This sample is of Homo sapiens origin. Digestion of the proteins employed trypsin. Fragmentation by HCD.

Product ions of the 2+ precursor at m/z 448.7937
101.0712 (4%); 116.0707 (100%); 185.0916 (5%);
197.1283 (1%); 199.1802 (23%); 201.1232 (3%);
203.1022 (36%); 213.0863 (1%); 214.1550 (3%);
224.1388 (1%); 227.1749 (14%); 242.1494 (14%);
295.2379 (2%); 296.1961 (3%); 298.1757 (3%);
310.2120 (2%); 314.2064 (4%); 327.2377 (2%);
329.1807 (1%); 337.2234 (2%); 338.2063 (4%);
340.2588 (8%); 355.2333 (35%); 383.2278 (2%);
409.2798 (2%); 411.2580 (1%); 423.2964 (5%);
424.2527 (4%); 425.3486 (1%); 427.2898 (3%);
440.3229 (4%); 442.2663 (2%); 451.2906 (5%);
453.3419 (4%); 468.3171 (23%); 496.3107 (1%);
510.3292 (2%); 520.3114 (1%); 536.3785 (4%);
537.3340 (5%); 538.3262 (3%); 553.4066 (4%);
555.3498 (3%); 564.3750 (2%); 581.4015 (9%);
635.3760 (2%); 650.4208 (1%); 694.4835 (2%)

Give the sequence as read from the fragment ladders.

A neutral mass of 895.573 Da follows from the precursor at m/z 448.7937 with charge 2+.

b-ion series, N-terminus onward, starting at 1.007 (a proton):
b2 227.1749: +226.1676 = tentatively L/I + L/I
b3 355.2333: +128.0584 = Q
b4 468.3171: +113.0838 = L/I
b5 581.4015: +113.0844 = L/I
b6 694.4835: +113.0820 = L/I
Delta mass, final b ion to full peptide (MH+ minus water): 184.09 = a gap (could be P + S, in either order)

These steps get as far as [226.1676]QLLL[184.09], leaving the gaps open. L stands for leucine or isoleucine, which have the same mass.

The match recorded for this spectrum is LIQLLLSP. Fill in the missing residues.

LI accounts for the 226.1676 gap (calc. 226.168).
SP accounts for the 184.09 gap (calc. 184.085).
Its calculated mass is 895.574 Da, and the precursor gives 895.573.

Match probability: 99%
Peak assignments: 101.0712 [imm. Q] | 116.0707 [y1] | 185.0916 [y2-18] | 199.1802 [a2] | 201.1232 [int(LS)] | 203.1022 [y2] | 214.1550 [int(IQ-28)] | 227.1749 [b2] | 242.1494 [int(IQ)] | 296.1961 [int(LLS-18)] | 298.1757 [y3-18] | 314.2064 [int(LLS)] | 327.2377 [a3] | 337.2234 [b3-18] | 338.2063 [b3-17] | 340.2588 [int(LLL)] | 355.2333 [b3] | 411.2580 [y4-18] | 427.2898 [int(LLLS)] | 440.3229 [a4] | 451.2906 [b4-17] | 468.3171 [b4] | 553.4066 [a5] | 564.3750 [b5-17] | 581.4015 [b5] | 694.4835 [b6]